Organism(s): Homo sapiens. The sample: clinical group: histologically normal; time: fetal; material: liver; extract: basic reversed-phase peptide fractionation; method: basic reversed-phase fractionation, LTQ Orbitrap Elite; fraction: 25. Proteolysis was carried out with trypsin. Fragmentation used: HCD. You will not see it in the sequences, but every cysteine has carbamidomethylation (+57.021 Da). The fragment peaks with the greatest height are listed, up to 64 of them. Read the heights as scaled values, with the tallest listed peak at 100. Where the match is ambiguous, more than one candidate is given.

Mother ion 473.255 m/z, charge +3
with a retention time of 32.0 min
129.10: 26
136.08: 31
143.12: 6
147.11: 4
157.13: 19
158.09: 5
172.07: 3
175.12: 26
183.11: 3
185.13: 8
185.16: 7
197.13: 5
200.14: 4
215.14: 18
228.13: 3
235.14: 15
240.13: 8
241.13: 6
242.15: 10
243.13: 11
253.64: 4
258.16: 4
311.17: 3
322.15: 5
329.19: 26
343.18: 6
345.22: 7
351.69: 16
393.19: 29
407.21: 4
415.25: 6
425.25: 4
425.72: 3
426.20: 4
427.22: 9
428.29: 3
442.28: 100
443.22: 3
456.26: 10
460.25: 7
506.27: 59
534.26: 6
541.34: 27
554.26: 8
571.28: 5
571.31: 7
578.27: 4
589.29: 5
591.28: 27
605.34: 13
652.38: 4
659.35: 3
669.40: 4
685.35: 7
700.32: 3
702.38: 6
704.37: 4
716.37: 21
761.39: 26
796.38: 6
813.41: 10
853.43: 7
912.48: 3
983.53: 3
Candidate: LEKAENQVLAM[Oxidation]R, 99%
Molecular formula: C59H104N18O20S
Monoisotopic mass: 1416.7395 Da
Matched intensity: 55%
From protein: B-cell receptor-associated protein 31 (BCAP31, P51572)
Position in protein: 202-213
Protein's organism: Homo sapiens
Measured neutral mass: 1416.743 Da
Stretches of unproven order: L1-E2, K3-E5
Peak identities: 442.28 (y4-CH4SO), 506.27 (y4), 393.19 (y3), 541.34 (y5-CH4SO), 329.19 (y3-CH4SO), 175.12 (y1), 716.37 (y6-NH3), 215.14 (a2), 605.34 (y5), 243.13 (b2), 813.41 (b7), 571.31 (b5), 685.35 (b6), 343.18 (b6++), 796.38 (b7-NH3), 322.15 (y2), 158.09 (y1-NH3), 258.16 (y2-CH4SO), 407.21 (b7++), 669.40 (y6-CH4SO), 253.64 (y4++), 443.22 (int(KAEN)), 912.48 (b8), 983.53 (y9-CH4SO)